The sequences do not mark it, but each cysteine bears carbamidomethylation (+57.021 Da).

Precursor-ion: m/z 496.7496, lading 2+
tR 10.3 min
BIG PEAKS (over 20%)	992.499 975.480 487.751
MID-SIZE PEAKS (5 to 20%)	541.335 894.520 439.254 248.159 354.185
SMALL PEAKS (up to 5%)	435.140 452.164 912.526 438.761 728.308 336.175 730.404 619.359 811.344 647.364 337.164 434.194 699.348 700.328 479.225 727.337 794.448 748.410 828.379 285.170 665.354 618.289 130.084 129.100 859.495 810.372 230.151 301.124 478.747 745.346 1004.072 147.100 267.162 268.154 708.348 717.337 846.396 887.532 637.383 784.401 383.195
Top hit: QRS(ph)PPVTK - 95%
PTMs: phosphorylation on S3
Molecular formula: C39H70N13O15P
Precursor mass error: -0.6 ppm
From protein: Serine and arginine repetitive matrix 1 (Srrm1, F7FND9)
Residues: 661-668
Assignments: 130.084: y1-NH3 | 230.151: y2-H2O | 248.159: y2 | 285.170: b2 | 354.185: b3-H3PO4 | 435.140: b3-NH3 | 452.164: b3 | 487.751: p-H2O^2 | 541.335: y5 | 647.364: b6-H3PO4 | 727.337: b6-H2O | 728.308: b6-NH3 | 745.346: b6 | 748.410: b7-H3PO4 | 828.379: b7-H2O | 846.396: b7 | 992.499: p

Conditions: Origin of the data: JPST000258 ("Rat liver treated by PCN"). Sampled organism(s): Rattus rattus. Proteins were cut into peptides with trypsin. The peptides were measured on TripleTOF 5600.